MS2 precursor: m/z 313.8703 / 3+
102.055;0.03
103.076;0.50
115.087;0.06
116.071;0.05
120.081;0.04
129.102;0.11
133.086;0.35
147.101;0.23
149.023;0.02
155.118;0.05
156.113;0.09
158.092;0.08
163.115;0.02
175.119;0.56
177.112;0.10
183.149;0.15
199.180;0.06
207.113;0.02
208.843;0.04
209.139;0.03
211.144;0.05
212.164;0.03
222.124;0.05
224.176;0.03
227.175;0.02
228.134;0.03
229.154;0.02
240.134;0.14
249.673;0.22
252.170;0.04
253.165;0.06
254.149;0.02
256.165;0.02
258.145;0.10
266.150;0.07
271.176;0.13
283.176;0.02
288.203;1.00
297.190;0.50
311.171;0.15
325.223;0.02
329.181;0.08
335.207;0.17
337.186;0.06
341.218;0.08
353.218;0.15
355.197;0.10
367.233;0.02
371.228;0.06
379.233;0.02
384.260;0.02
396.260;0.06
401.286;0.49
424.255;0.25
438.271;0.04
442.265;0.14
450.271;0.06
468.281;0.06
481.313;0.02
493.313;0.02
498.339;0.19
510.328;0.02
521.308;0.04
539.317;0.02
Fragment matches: 175.12: y1 +R, 288.20: y2 +I, 401.29: y3 +I, 498.34: y4 +P, 249.67: y4++, 258.15: b2 +EK, 371.23: b3 +L, 442.27: b4 +A, 539.32: b5 +P, 158.09: y1-NH3, 271.18: y2-NH3, 384.26: y3-NH3, 481.31: y4-NH3, 240.13: b2-H2O, 353.22: b3-H2O, 177.11: b3-H2O++, 424.26: b4-H2O, 521.31: b5-H2O, 102.06: a1, 183.15: PI-CO internal, 199.18: II-CO internal, 211.14: PI internal, 227.18: II internal
First choice: EKLAPIIR
Confidence in the match: secure
Mods: none
Molecular formula: C43H78N12O11
Calculated monoisotopic mass: 938.5913 Da
Mass error: -2.4 ppm
Intensity explained: 54%
Bonds covered: 6 of 7
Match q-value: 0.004

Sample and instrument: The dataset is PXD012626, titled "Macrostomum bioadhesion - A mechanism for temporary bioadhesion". The analysed material came from Macrostomum lignano. Sample details: strain: DV1; material: adhesive footprints. The proteins underwent chymotrypsin digestion. The spectra come from Q Exactive, and fragmentation was by HCD.